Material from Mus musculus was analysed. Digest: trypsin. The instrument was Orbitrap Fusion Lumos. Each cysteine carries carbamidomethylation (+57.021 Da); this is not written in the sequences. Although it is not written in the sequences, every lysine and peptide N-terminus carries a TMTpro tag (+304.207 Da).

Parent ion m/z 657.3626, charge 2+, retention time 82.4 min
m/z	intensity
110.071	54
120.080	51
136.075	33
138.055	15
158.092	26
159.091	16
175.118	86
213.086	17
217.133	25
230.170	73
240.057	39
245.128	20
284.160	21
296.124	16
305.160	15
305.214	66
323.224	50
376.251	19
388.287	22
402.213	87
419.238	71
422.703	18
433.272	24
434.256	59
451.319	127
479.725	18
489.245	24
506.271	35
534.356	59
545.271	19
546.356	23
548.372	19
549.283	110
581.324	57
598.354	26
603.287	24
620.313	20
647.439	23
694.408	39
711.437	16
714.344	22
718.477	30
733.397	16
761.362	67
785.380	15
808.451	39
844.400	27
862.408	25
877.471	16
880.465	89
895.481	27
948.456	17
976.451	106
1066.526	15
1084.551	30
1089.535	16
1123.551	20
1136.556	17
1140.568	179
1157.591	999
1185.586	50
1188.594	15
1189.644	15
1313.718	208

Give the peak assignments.
y(1) +R at 175.118, y(3) +PF at 419.238, y(4) +S at 506.271, y(5) +N at 620.313, y(6) +I at 733.397, y(7) +F at 880.465, b(1) +E at 434.256, b(2) +F at 581.324, b(3) +I at 694.408, b(4) +N at 808.451, b(5) +S at 895.481, y(1)-NH3 at 158.092, y(2)-NH3 at 305.160, y(3)-NH3 at 402.213, y(4)-NH3 at 489.245, y(4)-NH3^2+ at 245.128, y(5)-NH3 at 603.287, b(5)-H2O at 877.471, prec at 1313.718, F immonium at 120.080, cleaved tag at 305.214

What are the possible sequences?
EFINSPFR - 99%

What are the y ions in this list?
y1, y3, y4, y5, y6 and y7.

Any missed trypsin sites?
Missed cleavages: none.

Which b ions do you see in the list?
b1, b2, b3, b4 and b5.

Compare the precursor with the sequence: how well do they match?
Against the calculated m/z of 657.3623, the error is +0.5 ppm.